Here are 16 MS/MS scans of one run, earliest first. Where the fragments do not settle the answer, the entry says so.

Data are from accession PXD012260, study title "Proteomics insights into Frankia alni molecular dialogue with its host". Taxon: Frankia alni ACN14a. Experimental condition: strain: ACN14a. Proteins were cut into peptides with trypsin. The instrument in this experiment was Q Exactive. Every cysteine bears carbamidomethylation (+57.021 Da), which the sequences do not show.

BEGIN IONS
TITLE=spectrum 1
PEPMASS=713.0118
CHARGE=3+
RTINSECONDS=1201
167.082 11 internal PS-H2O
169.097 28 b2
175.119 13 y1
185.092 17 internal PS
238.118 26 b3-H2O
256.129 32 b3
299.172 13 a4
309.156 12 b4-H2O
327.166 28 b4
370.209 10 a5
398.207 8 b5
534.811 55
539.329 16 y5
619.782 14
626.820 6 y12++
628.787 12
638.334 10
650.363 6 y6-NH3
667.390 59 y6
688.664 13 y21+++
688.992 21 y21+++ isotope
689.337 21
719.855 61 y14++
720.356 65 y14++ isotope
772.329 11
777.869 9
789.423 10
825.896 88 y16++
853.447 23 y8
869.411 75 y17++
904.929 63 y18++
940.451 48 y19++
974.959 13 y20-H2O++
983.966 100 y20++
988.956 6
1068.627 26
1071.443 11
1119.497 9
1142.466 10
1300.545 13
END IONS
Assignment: APSAASPDGERAGDADQPAPVR selected as M+2
Chance of being right: 99%
Bond coverage: 12 of 21

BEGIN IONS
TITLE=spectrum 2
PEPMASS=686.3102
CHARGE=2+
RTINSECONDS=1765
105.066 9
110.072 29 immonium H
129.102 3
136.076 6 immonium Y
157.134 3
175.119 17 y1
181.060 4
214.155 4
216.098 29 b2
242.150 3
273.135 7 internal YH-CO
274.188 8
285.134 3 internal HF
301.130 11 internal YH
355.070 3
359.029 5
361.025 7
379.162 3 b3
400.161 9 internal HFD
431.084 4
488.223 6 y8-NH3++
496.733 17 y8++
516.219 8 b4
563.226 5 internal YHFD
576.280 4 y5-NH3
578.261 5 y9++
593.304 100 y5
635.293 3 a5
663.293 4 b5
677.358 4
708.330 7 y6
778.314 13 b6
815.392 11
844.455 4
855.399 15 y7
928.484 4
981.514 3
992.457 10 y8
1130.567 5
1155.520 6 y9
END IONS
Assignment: SQYHFDPGTYR selected as M+1
Chance of being right: 99%
Bond coverage: 6 of 10

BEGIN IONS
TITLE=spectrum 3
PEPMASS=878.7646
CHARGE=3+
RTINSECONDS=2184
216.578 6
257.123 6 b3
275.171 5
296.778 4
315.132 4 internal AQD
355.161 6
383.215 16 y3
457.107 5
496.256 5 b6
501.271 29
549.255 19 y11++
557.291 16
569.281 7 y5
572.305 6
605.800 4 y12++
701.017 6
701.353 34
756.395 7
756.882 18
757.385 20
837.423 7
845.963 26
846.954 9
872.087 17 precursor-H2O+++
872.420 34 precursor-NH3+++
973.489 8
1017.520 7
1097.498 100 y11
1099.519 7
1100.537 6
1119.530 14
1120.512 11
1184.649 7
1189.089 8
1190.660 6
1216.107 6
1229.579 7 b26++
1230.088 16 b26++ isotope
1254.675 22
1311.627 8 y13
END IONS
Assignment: GAQPAAAQAQAQDLTLPGTTGDADHAR selected as M+2
Chance of being right: 85%
Bond coverage: 8 of 26

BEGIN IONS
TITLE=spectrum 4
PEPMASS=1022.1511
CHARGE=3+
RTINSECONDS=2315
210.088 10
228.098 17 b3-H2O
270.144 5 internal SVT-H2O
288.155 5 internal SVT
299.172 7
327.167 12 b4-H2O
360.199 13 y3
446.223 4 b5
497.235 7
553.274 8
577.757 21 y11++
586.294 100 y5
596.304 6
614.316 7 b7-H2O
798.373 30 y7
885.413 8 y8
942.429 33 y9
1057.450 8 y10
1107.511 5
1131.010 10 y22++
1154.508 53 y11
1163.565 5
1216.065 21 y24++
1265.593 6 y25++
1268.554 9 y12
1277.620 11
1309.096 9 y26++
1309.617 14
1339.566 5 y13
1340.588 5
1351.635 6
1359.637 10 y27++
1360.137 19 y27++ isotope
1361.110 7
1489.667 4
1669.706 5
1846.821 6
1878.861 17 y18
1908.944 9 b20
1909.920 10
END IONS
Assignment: ASSVTSVGLGSTHPLAEEANPDGSPDPEGQR selected as M+2
Chance of being right: 99%
Bond coverage: 15 of 30

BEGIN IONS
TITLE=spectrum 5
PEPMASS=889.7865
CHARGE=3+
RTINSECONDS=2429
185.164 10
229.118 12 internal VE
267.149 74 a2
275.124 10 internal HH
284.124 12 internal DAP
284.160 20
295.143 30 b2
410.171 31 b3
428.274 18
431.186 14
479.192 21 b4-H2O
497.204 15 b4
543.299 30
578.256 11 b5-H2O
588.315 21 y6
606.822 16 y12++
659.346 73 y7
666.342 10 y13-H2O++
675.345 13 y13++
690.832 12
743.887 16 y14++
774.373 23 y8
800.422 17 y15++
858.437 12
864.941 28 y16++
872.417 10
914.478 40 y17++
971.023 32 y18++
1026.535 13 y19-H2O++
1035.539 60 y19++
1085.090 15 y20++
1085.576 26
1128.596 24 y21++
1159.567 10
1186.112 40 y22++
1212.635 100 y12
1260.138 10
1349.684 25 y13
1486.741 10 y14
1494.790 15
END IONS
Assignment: FFDSVEIVELHHPNKVDAPSGTAR selected as M+2
Chance of being right: 99%
Bond coverage: 14 of 23

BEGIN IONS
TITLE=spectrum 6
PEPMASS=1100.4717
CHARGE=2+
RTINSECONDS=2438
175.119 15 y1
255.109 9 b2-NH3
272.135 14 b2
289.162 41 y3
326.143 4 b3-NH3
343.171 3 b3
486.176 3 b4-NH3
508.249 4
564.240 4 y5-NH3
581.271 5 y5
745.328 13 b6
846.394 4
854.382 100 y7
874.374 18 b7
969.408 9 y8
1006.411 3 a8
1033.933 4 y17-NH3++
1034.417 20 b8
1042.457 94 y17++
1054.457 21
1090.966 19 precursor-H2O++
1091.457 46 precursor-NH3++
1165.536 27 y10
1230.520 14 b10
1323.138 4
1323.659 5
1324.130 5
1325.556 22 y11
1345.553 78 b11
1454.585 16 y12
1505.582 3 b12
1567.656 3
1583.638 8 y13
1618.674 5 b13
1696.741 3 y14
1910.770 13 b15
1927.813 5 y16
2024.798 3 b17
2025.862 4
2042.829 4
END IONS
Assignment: DRACIEECPVDCIYEGGR selected as M+1
Chance of being right: 99%
Bond coverage: 14 of 17

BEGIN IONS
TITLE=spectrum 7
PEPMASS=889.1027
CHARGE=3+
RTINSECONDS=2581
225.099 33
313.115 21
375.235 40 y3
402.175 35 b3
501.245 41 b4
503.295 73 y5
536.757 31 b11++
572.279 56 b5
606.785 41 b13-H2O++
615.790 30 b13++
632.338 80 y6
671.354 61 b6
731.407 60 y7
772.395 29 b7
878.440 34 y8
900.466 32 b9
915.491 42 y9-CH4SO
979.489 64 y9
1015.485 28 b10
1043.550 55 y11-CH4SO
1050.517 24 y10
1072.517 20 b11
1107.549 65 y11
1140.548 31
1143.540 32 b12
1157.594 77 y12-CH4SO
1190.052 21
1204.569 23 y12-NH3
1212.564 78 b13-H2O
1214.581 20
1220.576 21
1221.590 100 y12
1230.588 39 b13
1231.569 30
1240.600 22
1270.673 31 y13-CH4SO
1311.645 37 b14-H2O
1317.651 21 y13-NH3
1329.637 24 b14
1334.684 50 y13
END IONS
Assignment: YTHVAVTGADGASVINGATM(+15.99)VEGATVR selected as M+2
Chance of being right: 90%
Bond coverage: 20 of 26

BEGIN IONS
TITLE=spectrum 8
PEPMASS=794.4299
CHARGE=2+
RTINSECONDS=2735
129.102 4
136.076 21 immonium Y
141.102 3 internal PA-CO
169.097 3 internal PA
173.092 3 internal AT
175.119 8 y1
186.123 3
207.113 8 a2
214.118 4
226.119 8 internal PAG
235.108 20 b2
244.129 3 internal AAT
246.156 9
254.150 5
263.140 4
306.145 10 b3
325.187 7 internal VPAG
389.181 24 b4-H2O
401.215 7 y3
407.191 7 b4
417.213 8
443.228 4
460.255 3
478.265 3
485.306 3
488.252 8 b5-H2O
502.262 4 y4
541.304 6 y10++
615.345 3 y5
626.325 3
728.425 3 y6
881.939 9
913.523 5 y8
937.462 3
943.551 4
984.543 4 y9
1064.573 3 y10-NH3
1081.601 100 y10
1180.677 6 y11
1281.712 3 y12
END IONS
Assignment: YAATVPAGQLLTPER selected as M+1
Chance of being right: 99%
Bond coverage: 11 of 14

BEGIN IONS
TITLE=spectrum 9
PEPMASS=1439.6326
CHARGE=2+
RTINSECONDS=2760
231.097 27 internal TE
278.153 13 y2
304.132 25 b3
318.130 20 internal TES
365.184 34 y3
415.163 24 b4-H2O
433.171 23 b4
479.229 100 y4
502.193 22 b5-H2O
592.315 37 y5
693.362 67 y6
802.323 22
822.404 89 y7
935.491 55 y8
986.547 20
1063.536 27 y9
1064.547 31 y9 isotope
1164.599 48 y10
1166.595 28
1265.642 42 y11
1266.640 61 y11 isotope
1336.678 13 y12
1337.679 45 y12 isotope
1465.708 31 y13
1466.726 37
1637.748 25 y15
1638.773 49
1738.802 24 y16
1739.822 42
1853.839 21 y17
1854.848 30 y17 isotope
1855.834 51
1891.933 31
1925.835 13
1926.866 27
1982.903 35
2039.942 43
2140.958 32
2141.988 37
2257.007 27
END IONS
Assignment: MATESTDTGGADTGDEATTQIETLNSMK selected as M+3
Chance of being right: 99%
Bond coverage: 17 of 27

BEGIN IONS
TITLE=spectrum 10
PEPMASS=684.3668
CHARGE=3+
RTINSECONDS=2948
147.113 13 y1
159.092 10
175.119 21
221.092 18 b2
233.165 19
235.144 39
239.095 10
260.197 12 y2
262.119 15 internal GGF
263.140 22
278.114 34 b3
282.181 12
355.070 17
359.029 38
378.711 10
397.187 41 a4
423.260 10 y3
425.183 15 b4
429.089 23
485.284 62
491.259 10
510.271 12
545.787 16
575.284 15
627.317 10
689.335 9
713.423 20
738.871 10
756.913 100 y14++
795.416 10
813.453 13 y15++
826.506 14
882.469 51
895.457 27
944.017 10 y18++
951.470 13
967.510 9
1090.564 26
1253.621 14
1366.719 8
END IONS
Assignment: YGGFIPGIRPGNPTAEYLK selected as M+1
Chance of being right: 90%
Bond coverage: 8 of 18

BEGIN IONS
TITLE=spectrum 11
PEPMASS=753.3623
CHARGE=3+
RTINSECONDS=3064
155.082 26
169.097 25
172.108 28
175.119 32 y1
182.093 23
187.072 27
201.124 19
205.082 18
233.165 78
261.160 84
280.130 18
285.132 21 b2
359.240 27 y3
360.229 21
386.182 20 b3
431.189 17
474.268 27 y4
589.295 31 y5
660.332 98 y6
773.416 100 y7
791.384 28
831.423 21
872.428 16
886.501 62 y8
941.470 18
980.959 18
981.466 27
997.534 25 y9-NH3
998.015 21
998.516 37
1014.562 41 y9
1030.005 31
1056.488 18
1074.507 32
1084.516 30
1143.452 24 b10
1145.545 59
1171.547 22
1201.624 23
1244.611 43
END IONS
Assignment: FHTPADQEGCVQLLADDALR selected as M+2
Chance of being right: 99%
Bond coverage: 11 of 19

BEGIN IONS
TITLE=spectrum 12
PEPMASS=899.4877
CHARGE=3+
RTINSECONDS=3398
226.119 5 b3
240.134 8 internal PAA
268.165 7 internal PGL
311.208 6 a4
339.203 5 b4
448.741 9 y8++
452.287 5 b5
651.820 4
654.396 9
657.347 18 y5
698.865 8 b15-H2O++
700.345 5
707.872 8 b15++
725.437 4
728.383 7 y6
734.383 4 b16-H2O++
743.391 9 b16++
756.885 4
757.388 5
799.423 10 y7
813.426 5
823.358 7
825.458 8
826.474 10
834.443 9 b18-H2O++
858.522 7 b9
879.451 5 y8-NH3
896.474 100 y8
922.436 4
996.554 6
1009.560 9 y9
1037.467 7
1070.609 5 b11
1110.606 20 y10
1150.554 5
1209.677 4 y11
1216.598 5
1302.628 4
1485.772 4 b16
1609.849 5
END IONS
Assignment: APGLLGVIHPDGADTAVTLPAAPWAQR selected as M+2
Chance of being right: 99%
Bond coverage: 13 of 26

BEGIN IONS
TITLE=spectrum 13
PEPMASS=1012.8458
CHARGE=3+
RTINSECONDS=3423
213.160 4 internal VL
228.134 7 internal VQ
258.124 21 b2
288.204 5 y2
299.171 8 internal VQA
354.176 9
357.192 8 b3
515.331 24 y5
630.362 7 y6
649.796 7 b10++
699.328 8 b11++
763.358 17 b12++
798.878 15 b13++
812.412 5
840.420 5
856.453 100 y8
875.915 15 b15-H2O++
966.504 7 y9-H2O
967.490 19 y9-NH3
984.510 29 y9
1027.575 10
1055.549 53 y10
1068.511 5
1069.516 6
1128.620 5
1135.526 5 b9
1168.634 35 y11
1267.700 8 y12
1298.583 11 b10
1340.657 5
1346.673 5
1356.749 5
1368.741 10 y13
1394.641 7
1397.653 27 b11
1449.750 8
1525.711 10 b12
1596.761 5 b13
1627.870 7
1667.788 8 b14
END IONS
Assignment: AWVTDQYDRYVQAATVLAQPEDAGVLR selected as M+1
Chance of being right: 99%
Bond coverage: 16 of 26

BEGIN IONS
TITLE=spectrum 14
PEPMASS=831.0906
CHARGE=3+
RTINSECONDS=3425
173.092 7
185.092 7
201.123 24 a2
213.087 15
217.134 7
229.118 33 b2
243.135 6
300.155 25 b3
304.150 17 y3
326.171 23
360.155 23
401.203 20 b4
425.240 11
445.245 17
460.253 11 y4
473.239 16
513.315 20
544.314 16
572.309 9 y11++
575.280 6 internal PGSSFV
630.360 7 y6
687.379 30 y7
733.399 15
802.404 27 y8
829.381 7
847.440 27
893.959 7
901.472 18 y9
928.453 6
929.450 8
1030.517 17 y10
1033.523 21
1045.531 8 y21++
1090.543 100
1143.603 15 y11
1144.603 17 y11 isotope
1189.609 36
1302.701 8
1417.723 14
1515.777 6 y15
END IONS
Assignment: DLATPGSSFVN(+0.98)GTVIEVDGGLRPST selected as M+1
Chance of being right: 65%
Next best: DLATPGSSFVNGTVIEVDGGLRPST selected as M+2 (confidence 20%)
A deamidated peptide is hard to tell from a heavier isotope of the unmodified one.

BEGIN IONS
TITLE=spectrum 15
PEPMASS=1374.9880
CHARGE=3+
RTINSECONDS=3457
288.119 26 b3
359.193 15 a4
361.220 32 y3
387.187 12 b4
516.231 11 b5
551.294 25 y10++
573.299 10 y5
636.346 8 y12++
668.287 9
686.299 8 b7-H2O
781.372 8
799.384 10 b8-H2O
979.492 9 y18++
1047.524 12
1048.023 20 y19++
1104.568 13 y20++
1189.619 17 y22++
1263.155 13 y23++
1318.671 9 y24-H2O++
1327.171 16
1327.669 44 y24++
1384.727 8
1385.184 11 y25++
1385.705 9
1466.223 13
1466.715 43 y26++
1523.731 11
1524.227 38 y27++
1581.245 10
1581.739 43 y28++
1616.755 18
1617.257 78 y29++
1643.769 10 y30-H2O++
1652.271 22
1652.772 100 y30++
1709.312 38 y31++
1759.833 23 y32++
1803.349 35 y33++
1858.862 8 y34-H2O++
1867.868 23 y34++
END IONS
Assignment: ATDVESTLAADDYDEFGLLHEN(+0.98)AEELGLPFAGRPDVSR selected as M+2
Chance of being right: 90%
Bond coverage: 21 of 37

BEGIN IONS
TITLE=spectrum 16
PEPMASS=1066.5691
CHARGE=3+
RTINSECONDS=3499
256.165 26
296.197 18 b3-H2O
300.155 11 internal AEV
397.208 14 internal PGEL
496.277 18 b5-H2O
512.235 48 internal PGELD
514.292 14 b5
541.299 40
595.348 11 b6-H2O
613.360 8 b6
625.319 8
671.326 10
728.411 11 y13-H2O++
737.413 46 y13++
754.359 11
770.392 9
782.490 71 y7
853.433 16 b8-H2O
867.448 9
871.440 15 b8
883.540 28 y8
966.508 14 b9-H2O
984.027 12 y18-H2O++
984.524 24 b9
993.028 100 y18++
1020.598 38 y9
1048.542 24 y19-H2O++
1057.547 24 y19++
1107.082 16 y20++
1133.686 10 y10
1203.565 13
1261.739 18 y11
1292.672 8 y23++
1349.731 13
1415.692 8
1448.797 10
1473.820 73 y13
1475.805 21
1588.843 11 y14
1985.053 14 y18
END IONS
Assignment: VTIAEVEELVEPGELDPDQIHTPGILVQR selected as M+1
Chance of being right: 90%
Bond coverage: 13 of 28